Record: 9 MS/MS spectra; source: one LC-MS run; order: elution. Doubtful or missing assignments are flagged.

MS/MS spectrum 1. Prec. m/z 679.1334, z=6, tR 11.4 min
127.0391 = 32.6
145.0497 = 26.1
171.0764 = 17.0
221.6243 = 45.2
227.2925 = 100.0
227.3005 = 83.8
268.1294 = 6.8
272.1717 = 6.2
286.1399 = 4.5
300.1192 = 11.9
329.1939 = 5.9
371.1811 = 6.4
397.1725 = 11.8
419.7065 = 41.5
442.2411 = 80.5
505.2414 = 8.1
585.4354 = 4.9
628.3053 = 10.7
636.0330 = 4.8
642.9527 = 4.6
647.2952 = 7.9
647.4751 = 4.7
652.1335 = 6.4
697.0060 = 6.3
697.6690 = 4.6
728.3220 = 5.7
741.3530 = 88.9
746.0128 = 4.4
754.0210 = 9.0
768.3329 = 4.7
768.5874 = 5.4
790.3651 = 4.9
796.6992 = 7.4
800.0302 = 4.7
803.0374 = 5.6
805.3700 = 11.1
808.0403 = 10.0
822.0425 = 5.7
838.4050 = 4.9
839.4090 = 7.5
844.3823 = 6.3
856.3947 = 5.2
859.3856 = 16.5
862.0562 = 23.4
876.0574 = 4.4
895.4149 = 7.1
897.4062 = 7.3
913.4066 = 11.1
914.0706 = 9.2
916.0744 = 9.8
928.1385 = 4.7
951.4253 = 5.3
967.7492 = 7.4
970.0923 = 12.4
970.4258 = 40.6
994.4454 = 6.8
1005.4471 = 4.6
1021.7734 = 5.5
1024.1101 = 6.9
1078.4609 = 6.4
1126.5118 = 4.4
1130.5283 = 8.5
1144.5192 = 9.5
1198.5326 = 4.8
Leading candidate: no confident match
Neutral mass: 4068.757 Da

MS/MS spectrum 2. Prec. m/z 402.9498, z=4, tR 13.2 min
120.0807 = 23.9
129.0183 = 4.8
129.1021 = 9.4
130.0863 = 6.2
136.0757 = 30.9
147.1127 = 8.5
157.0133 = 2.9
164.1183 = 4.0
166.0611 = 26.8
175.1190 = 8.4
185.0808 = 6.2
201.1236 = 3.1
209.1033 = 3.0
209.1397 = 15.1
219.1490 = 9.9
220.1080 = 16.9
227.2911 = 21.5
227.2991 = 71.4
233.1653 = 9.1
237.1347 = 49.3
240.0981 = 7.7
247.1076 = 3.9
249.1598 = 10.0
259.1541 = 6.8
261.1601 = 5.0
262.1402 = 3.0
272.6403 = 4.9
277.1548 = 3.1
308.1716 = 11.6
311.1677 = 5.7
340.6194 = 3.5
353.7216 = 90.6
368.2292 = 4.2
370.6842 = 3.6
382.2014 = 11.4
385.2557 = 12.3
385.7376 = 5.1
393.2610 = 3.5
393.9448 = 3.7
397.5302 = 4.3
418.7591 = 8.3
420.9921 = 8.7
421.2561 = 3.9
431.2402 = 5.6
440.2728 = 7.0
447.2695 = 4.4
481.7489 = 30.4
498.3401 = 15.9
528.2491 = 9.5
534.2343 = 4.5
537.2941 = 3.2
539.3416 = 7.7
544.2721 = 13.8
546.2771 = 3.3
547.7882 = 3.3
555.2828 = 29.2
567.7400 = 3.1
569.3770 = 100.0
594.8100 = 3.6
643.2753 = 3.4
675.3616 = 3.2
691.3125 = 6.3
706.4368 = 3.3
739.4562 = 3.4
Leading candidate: unknown
Neutral mass: 1607.770 Da
Several fragments fit a peptide of similar m/z: VHAIPLR/2 at m/z 403.26, with 175.1190 is y1; 237.1347 is b2; 308.1716 is b3; 385.2557 is y3; 421.2561 is b4; 498.3401 is y4; 569.3770 is y5; 706.4368 is y6

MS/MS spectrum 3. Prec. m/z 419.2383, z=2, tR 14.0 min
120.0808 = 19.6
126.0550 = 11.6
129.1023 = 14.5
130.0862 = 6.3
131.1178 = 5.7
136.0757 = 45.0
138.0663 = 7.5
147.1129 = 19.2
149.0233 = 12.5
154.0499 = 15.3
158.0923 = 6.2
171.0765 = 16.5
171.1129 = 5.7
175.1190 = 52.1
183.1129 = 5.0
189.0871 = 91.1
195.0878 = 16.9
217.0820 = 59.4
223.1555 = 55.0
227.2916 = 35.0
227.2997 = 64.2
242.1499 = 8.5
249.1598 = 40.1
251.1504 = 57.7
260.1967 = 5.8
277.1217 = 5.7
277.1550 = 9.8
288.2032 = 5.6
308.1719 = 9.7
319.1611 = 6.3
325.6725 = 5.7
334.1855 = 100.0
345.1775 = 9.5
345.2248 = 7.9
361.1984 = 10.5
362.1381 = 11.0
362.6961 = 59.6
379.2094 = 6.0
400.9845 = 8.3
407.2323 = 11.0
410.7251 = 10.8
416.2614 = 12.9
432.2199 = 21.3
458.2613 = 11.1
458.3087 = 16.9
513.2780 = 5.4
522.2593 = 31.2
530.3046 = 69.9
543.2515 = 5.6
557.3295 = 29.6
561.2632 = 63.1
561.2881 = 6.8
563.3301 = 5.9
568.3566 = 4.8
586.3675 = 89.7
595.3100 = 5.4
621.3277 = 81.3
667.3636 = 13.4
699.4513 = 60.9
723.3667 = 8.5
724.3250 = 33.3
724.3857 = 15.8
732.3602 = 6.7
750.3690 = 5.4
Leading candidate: HVANQLR, probability 0.90
Matched intensity: 11%; Neutral mass: 836.462 Da
What each peak is: 530.3046 is y4; 175.1190 is y1; 416.2614 is y3; 410.7251 is p-NH3++; 308.1719 is b3; 158.0923 is y1-NH3; 288.2032 is y2; 513.2780 is y4-NH3
Probable second peptide in the scan: SEVDM[Oxidation]LK/2 at m/z 419.20, with 147.1129 is y1; 217.0820 is b2; 260.1967 is y2; 407.2323 is y3; 522.2593 is y4; 621.3277 is y5; 750.3690 is y6

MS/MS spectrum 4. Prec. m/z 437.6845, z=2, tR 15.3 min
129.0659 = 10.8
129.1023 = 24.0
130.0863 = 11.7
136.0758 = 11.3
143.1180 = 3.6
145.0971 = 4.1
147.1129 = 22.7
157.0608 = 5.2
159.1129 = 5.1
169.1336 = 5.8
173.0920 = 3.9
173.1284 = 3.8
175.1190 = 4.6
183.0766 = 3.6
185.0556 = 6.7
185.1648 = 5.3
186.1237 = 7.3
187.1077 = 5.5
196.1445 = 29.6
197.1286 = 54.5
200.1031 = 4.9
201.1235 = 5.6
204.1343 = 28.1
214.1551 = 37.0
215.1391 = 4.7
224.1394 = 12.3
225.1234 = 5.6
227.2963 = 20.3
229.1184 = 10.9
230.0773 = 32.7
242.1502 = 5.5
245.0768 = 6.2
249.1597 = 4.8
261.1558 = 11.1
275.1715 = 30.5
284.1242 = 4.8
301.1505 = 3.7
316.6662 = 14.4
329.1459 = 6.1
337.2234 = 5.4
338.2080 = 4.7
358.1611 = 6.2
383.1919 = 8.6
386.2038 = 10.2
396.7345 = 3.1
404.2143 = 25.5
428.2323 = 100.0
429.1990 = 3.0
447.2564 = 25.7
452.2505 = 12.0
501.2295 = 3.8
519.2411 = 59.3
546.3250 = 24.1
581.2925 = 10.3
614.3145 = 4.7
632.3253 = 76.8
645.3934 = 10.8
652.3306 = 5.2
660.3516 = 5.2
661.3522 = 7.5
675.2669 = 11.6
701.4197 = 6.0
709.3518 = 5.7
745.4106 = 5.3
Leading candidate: unassigned
Neutral mass: 873.354 Da
Several fragments fit a peptide of similar m/z: QILDEAGK/2 at m/z 437.24, with 147.1129 is y1; 204.1343 is y2; 242.1502 is b2; 275.1715 is y3; 404.2143 is y4; 519.2411 is y5; 632.3253 is y6; 745.4106 is y7

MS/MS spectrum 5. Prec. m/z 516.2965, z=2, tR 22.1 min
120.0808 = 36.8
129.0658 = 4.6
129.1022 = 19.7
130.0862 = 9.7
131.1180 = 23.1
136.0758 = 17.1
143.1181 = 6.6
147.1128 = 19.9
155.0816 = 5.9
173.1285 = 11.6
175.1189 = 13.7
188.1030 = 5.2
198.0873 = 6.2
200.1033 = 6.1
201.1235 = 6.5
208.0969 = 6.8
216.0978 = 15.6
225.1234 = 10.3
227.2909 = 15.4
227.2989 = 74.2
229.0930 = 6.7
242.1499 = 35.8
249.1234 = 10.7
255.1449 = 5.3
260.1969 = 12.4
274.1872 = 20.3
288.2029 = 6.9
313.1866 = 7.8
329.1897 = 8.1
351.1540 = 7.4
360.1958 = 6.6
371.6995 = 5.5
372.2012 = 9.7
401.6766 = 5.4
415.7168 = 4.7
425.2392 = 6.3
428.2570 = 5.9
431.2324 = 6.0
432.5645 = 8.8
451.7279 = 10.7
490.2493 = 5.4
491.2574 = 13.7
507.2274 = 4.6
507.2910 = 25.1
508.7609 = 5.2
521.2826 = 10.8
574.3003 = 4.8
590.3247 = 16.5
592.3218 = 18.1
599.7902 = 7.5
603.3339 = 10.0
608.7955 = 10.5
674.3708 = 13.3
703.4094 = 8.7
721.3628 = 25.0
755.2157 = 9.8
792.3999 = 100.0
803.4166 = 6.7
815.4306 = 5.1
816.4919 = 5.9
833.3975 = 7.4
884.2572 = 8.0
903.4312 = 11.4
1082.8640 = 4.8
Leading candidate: QSIIVAASSR, probability 0.90
Matched intensity: 14%; Neutral mass: 1030.578 Da
What each peak is: 507.2910 is p-H2O++; 590.3247 is y6; 216.0978 is b2; 175.1189 is y1; 491.2574 is y5; 703.4094 is y7; 425.2392 is b4-NH3; 198.0873 is b2-H2O; 816.4919 is y8; 188.1030 is a2
Probable second peptide in the scan: NNEALDDLK/2 at m/z 516.25, with 147.1128 is y1; 229.0930 is b2; 260.1969 is y2; 490.2493 is y4; 603.3339 is y5; 674.3708 is y6; 803.4166 is y7

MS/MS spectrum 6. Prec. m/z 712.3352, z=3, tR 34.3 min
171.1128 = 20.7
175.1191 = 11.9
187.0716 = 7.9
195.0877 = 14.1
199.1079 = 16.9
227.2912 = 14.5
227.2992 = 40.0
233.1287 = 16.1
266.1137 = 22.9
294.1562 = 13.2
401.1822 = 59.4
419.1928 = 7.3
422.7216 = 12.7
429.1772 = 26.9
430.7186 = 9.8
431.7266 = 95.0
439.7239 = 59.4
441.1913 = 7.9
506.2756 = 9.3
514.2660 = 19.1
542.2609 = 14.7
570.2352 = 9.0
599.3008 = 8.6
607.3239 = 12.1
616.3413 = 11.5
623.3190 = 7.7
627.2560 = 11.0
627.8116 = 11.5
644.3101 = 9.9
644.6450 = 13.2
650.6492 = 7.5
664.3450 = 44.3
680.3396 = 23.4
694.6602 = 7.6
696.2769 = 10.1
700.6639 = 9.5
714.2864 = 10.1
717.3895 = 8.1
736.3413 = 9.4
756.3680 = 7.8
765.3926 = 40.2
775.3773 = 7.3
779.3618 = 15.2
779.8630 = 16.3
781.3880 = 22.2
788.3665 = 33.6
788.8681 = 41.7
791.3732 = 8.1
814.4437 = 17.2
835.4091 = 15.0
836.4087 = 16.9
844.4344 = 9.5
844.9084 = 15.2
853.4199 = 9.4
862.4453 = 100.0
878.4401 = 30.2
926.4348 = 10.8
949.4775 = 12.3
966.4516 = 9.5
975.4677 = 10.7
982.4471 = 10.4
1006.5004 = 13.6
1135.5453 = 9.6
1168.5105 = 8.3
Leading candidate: EGPYIGHVM[Oxidation]EGSPTGTTVMR, probability 0.99
Matched intensity: 58%; Neutral mass: 2133.984 Da
What each peak is: 862.4453 is y8; 431.7266 is y8++; 664.3450 is y6; 788.8681 is y15++ isotope; 765.3926 is y7; 788.3665 is y15++; 429.1772 is b4-H2O; 266.1137 is b3-H2O; 171.1128 is IG internal; 199.1079 is PT internal; 779.8630 is y15-H2O++ isotope; 779.3618 is y15-H2O++; 844.9084 is y16++; 835.4091 is b8-H2O; 542.2609 is b5-H2O; 195.0877 is GH internal; 1006.5004 is y10; 294.1562 is GHV internal; 422.7216 is y8-H2O++; 949.4775 is y9; 607.3239 is y5; 175.1191 is y1; 926.4348 is y17++; 982.4471 is b9-H2O; 1135.5453 is y11; 966.4516 is y18-NH3++; 844.4344 is y8-H2O; 853.4199 is b8; 506.2756 is y4; 1168.5105 is b11-H2O; 441.1913 is GHVM[Oxidation] internal; 187.0716 is b2; 756.3680 is y15-CH4SO++

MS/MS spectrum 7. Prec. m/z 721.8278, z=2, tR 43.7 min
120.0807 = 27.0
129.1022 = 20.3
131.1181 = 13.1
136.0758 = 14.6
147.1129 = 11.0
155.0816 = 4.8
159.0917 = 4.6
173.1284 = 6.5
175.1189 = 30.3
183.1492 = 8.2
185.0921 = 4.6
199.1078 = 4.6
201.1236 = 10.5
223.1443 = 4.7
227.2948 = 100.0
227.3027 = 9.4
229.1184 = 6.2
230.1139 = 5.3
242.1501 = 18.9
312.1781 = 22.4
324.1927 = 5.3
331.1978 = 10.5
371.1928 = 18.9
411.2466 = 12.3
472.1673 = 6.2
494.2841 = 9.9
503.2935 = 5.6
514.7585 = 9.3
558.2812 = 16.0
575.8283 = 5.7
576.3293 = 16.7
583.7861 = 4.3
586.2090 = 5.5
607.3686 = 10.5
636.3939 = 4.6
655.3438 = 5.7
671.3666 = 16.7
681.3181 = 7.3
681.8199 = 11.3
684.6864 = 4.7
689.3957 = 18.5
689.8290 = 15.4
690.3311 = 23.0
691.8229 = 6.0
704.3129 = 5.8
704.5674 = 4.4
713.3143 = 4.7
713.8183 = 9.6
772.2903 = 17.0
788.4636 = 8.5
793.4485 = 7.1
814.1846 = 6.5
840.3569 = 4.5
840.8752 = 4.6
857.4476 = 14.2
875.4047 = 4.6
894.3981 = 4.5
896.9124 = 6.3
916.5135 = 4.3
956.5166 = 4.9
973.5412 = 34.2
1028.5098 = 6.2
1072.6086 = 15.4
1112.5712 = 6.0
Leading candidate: [Gln->pyro-Glu]-QTSDGNWLM[Oxidation]VHR, probability 0.99
Matched intensity: 31%; Neutral mass: 1441.641 Da
What each peak is: 175.1189 is y1; 690.3311 is p-CH4SO++ isotope; 312.1781 is y2; 772.2903 is b7; 671.3666 is y5; 558.2812 is y4; 689.8290 is p-CH4SO++; 857.4476 is y6; 411.2466 is y3; 607.3686 is y5-CH4SO; 494.2841 is y4-CH4SO; 514.7585 is y8++; 793.4485 is y6-CH4SO; 1028.5098 is y8; 472.1673 is b5; 586.2090 is b6; 713.3143 is p-NH3++; 185.0921 is a2; 159.0917 is imm W

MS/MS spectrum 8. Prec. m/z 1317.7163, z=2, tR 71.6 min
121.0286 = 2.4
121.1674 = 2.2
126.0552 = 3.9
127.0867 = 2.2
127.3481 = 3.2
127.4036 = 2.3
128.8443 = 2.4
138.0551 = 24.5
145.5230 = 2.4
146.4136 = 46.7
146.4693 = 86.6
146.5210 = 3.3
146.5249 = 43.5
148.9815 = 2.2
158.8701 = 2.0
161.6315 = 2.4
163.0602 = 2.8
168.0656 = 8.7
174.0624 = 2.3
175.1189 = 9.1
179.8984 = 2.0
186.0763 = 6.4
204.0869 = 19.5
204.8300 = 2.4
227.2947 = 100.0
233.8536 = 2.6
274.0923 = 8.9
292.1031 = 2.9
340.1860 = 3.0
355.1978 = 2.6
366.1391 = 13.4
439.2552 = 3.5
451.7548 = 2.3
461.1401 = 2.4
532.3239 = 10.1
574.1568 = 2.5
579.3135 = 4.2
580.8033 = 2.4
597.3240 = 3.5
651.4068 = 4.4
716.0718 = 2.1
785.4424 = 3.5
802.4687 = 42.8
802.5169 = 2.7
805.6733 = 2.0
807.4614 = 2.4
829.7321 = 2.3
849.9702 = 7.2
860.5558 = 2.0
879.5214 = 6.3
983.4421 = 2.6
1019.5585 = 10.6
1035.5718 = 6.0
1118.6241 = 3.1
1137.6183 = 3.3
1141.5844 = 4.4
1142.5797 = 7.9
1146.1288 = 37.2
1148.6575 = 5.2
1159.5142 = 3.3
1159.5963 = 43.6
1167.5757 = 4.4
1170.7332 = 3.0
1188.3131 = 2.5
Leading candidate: TLEGPVPLEVIVIDQNDNRPIFR, probability 0.90
Matched intensity: 32%; Neutral mass: 2633.418 Da
What each peak is: 1159.5963 is y9; 802.4687 is y6; 1146.1288 is y20++; 1019.5585 is y17++; 532.3239 is y4; 175.1189 is y1; 1142.5797 is y9-NH3; 849.9702 is y14++; 1035.5718 is b10; 1148.6575 is b11; 1141.5844 is y9-H2O; 651.4068 is PLEVIV internal; 579.3135 is b6-H2O; 597.3240 is b6; 785.4424 is y6-NH3; 439.2552 is VPLE internal; 1137.6183 is y20-NH3++; 340.1860 is PLE internal; 807.4614 is b8

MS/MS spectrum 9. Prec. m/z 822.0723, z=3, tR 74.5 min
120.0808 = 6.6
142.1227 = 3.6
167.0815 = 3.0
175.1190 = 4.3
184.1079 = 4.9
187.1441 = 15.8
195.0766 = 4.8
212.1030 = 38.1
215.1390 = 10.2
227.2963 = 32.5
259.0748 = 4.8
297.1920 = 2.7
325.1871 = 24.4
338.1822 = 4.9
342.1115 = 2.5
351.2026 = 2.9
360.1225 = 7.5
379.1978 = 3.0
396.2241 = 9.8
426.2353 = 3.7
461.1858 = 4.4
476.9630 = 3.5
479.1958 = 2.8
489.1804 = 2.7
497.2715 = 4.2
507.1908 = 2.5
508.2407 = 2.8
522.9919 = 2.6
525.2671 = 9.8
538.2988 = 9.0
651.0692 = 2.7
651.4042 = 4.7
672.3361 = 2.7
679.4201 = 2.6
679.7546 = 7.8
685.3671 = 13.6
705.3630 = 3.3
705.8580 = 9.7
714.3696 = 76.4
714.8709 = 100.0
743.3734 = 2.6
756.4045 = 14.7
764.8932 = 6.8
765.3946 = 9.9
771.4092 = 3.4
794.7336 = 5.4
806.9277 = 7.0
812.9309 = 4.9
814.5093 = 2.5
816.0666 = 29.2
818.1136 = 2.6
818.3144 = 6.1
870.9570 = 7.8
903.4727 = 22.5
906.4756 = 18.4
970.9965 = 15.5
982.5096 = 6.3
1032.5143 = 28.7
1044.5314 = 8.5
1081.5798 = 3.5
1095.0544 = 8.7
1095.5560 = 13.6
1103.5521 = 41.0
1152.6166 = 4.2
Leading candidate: QM[Oxidation]TFEAQAFLEAVQFFRQEK, probability 0.99
Matched intensity: 25%; Neutral mass: 2463.195 Da
What each peak is: 212.1030 is b2-CH4SO; 816.0666 is p-H2O+++; 906.4756 is y15++; 970.9965 is y16++; 1095.5560 is y18++ isotope; 1095.0544 is y18++; 1044.5314 is y17++; 870.9570 is y14++; 360.1225 is b3-NH3; 806.9277 is y13++; 120.0808 is imm F; 982.5096 is y7; 259.0748 is b2-NH3; 1152.6166 is y9; 1081.5798 is y8; 771.4092 is y12++; 507.1908 is b4-NH3
Probable second peptide in the scan: ITPNLAEFAFSLYR/2 at m/z 821.44, with 175.1190 is y1; 215.1390 is b2; 338.1822 is y2; 426.2353 is b4; 538.2988 is y4; 685.3671 is y5; 756.4045 is y6; 903.4727 is y7; 1032.5143 is y8; 1103.5521 is y9

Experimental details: Sample source (organism): Homo sapiens. Proteins were proteolysed with trypsin. The instrument in this experiment was Orbitrap Exploris 480; ions were fragmented by HCD.